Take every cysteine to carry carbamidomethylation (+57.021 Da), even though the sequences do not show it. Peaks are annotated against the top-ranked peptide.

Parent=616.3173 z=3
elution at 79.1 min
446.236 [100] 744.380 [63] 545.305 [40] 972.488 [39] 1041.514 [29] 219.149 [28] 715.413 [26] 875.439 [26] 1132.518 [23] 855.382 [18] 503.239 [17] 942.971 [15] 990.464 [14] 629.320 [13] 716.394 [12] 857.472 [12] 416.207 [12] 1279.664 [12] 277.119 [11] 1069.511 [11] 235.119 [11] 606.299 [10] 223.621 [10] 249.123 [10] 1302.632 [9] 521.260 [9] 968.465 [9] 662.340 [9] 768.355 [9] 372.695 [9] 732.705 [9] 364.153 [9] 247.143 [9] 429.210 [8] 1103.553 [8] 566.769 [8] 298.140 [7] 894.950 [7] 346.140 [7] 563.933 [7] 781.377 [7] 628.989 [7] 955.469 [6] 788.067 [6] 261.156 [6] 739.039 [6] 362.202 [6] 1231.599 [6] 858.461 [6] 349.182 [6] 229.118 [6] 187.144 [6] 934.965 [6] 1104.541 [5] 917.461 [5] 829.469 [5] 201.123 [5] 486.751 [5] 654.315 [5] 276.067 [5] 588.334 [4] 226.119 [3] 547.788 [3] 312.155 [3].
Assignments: 201.123 SL internal, 223.621 y4++, 229.118 LD internal, 276.067 DC internal, 349.182 y3, 372.695 b6++, 416.207 b3, 429.210 y4-NH3, 446.236 y4, 486.751 b8++, 503.239 b4, 545.305 y5, 566.769 b9++, 715.413 y7, 744.380 b6, 829.469 a7, 857.472 b7, 875.439 y8, 955.469 b8-NH3, 972.488 b8, 990.464 y9, 1103.553 y10, 1132.518 b9, 1231.599 b10, 1302.632 b11
First choice: RMQSLQLDCVAVPSSR
ID confidence: 99%
Competing matches: none
Modifications: only the fixed ones
Formula: C75H131N25O25S2
Theoretical neutral mass: 1845.9189 Da
Explained intensity: 57%
Bond coverage: 10 of 15
Precursor neutral mass: 1845.930 Da
Order taken from the database: R1-Q3, L5-Q6, S14-R16

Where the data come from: The sample originates from Homo sapiens. Recorded for this sample: run type: fraction series; material: cell lysate tryptic digest; method: 2D SCX-RP UHPLC-MS/MS, long gradients; fraction: SCX 100 mM salt step. Protein digestion was performed with trypsin. Fragmented by HCD.